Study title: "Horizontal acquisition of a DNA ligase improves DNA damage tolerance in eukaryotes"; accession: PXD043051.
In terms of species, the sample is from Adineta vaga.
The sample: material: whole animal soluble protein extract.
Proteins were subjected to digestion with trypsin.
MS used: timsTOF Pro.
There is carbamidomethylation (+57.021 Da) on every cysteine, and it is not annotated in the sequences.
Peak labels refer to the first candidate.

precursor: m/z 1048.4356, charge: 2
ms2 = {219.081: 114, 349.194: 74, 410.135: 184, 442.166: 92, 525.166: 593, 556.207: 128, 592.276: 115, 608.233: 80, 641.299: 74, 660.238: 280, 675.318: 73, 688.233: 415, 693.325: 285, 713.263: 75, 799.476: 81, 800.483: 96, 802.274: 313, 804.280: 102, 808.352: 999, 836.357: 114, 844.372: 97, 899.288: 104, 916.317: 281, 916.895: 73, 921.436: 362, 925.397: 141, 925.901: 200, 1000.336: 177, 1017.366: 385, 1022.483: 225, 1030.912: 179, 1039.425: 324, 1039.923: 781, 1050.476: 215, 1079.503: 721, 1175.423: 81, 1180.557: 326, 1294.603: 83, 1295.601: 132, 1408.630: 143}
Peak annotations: 219.081 [a2+], 349.194 [y3+], 410.135 [b3+], 525.166 [b4+], 556.207 [int YDYN], 592.276 [y5+], 660.238 [a5+], 675.318 [y6-H2O+], 688.233 [b5+], 693.325 [y6+], 802.274 [b6+], 808.352 [y7+], 899.288 [b7-NH3+], 916.317 [b7+], 916.895 [y16-NH3++], 921.436 [y8+], 925.397 [y16++], 925.901 [y16++ 13C], 1000.336 [b8-NH3+], 1017.366 [b8+], 1022.483 [y9+], 1039.425 [precursor-H2O++], 1039.923 [precursor-NH3++], 1079.503 [y10+], 1175.423 [b10+], 1180.557 [y11+], 1294.603 [y12+], 1408.630 [y13+]
Match: DMYDYNNTGTIDTNEMAK
P(correct): 0.99
Modified residues: none; Error: +2.7 ppm; Cleavages seen: 13 of 17; Neutral mass: 2094.857 Da; Cleavage: one end was not made by the enzyme; Order not fixed by the main ion series: D1-M2, N14-E15, M16-K18